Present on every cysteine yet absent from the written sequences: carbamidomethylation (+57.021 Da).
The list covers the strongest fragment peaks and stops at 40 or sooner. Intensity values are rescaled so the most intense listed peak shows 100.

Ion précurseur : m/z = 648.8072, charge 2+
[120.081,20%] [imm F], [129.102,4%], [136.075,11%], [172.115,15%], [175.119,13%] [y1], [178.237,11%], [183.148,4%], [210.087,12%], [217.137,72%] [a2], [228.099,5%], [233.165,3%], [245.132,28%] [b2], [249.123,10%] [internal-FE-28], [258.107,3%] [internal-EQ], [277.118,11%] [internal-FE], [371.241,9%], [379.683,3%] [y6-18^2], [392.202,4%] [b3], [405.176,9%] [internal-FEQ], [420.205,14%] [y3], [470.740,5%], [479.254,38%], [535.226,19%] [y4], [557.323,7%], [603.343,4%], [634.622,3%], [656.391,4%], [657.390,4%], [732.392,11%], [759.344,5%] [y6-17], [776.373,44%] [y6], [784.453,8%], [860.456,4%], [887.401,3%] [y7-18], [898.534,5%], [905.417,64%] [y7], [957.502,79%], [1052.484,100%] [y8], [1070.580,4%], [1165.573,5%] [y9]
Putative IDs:
1. MLFEQIDNMR, 0.99
Mods: none
Chemical formula: C55H89N15O17S2
Mass error: -0.3 ppm
Intensity explained: 63%
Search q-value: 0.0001
Source protein: Nucleoprotein TPR (LOC113495827, A0A7E5VQQ7)
Protein positions: 708-717
Order not fixed by the main ion series: Q5-I6, N8-M9

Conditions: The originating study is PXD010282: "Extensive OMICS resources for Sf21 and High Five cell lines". The study covers Spodoptera frugiperda and Trichoplusia ni. Conditions of this sample: strain: High Five; material: cells; extract: tryptic peptides, high pH reversed-phase prefractionated; method: MaxQuant Andromeda peak list, HCD FTMS. Digest: trypsin. The peak lists were processed by MaxQuant, which moves fragments of known charge to their 1+ m/z.